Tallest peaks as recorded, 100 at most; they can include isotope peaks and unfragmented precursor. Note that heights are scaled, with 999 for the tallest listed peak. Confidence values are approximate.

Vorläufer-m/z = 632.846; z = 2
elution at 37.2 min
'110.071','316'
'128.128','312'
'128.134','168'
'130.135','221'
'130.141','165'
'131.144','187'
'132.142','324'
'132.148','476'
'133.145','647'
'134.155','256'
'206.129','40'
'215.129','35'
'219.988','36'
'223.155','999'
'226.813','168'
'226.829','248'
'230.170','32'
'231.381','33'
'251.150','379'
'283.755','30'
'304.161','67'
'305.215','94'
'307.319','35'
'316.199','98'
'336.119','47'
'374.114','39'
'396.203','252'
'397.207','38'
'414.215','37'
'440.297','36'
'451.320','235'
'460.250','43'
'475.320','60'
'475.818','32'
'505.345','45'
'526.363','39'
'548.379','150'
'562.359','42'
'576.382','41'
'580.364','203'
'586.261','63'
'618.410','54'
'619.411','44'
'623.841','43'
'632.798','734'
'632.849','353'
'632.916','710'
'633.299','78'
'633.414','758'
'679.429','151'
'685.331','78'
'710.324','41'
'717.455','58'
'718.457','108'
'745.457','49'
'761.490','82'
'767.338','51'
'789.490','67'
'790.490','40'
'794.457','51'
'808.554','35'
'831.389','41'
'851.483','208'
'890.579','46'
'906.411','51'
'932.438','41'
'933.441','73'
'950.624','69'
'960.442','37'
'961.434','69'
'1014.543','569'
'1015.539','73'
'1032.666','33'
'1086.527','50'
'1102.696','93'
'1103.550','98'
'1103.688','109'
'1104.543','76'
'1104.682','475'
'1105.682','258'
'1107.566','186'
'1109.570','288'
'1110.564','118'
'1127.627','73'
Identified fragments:
mz,ion
451.320,y1 +K[+304.2071]
580.364,y2 +E
679.429,y3 +V
794.457,y4 +D
851.483,y5 +G
1014.543,y6 +Y
1127.627,y7 +I
251.150,b2 +HI
414.215,b3 +Y
586.261,b5 +GD
685.331,b6 +V
396.203,b3-H2O
223.155,a2
623.841,p-H2O++
632.849,p++
336.119,int. YGD
110.071,H immonium
305.215,cleaved tag
128.128,reporter
128.134,reporter
130.135,reporter
130.141,reporter
131.144,reporter
132.142,reporter
132.148,reporter
133.145,reporter
134.155,reporter
397.207,b3-H2O 13C
1015.539,y6 13C
Leading candidate: HIYGDVEK[+304.2071]
How sure: confident
Not ruled out: -
Modifications: a TMTpro tag on K8 | Chemical formula: C51[13C]7H90N12[15N]2O17 | Calculated mass: 1263.6784 Da | Matched intensity: 52% | Backbone bonds with an ion: 7 of 7 | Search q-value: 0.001 | Organism: Bdellovibrio bacteriovorus | Observed mass: 1263.677 Da

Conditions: Protease for the digest: trypsin. Note that the instrument was Orbitrap Fusion Lumos.